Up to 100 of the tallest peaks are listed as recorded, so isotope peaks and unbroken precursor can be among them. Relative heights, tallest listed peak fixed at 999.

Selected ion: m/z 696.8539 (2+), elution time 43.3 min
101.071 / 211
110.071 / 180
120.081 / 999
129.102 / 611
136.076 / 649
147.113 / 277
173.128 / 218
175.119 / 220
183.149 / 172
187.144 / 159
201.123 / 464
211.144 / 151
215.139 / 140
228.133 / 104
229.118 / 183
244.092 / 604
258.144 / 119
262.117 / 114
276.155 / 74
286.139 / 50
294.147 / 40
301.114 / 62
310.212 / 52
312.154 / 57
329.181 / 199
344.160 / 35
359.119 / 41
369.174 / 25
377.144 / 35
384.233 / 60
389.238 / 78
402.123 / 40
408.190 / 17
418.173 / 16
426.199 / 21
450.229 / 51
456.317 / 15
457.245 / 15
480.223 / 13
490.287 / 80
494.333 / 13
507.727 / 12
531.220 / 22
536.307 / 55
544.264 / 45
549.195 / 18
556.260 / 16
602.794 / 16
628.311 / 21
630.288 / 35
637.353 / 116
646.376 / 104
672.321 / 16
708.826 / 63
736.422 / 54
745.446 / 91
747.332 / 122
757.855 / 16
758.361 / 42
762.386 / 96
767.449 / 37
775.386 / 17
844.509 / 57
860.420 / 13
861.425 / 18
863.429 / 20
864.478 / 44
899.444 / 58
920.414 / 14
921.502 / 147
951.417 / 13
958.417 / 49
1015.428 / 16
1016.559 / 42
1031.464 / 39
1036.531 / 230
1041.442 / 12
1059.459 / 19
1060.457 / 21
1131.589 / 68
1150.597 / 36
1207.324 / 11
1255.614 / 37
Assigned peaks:
ion	m/z
y1 +K	147.113
y2 +E	276.155
y3 +I	389.238
y4 +F	536.307
y5 +T	637.353
y6 +V	736.422
y8 +GA	864.478
y9 +G	921.502
y10 +D	1036.531
b3 +AGD	244.092
y1-H2O	129.102
y2-H2O	258.144
a2	101.071
internal-GAV	228.133
internal-GDI	286.139
internal-DGGA	301.114
internal-GAVT	329.181
Imm-F	120.081
Proposed peptide: AGDIDGGAVTFIEK
P(correct): 0.99
Modified residues: none
Elemental formula: C61H97N15O22
Theoretical neutral mass: 1391.6933 Da
Intensity explained: 47%
Backbone bonds with an ion: 10 of 13

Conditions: Enzymatic digestion was performed using trypsin. Instrument = Q Exactive HF.